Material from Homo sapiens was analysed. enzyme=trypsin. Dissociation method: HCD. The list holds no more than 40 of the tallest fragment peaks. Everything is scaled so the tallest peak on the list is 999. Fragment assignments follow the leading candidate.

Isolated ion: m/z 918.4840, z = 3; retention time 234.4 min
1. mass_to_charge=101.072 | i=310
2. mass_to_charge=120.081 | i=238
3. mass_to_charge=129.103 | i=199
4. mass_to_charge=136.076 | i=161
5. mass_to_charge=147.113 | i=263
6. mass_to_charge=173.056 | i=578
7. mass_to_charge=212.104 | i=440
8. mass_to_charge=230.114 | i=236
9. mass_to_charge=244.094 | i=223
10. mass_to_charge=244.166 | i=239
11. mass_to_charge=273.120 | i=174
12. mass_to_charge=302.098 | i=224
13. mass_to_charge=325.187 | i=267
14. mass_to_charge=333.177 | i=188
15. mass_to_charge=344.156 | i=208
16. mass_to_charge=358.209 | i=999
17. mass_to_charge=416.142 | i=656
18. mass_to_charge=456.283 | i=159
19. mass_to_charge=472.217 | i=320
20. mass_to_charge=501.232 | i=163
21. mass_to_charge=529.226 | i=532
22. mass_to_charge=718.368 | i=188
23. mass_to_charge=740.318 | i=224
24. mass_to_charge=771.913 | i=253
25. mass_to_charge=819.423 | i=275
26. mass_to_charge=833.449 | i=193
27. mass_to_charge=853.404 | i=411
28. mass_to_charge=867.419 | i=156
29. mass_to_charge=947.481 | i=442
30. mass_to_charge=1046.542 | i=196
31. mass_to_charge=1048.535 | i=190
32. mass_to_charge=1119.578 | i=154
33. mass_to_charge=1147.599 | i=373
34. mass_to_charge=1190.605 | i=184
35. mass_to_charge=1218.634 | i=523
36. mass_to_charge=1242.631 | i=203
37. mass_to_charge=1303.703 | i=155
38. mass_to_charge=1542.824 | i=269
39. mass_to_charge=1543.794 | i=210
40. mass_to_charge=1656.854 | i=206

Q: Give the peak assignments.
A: 147.11 [y1] | 333.18 [y3] | 718.37 [y7] | 819.42 [y8] | 947.48 [y9] | 1046.54 [y10] | 1147.60 [y11] | 1218.63 [y12] | 1542.82 [y15] | 771.91 [y15^2] | 1656.85 [y16] | 173.06 [b1] | 302.10 [b2] | 416.14 [b3] | 529.23 [b4] | 129.10 [y1-H2O] | 740.32 [b6-H2O] | 853.40 [b7-H2O] | 501.23 [a4] | 212.10 [int(NP)] | 230.11 [int(QT)] | 244.09 [int(EN)] | 273.12 [int(SQG)] | 325.19 [int(INP)] | 456.28 [int(IQTL)] | 101.07 [immonium Q]

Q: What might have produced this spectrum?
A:
1. (+43.01)-EENIQTLLINPNIATVQTSQGLADK, 0.99

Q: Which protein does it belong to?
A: Multifunctional protein CAD (CAD, P27708), residues 425 to 449.

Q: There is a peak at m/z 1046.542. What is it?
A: m/z 1046.542 is due to y10, that is, the last 10 residues (VQTSQGLADK), charge 1+.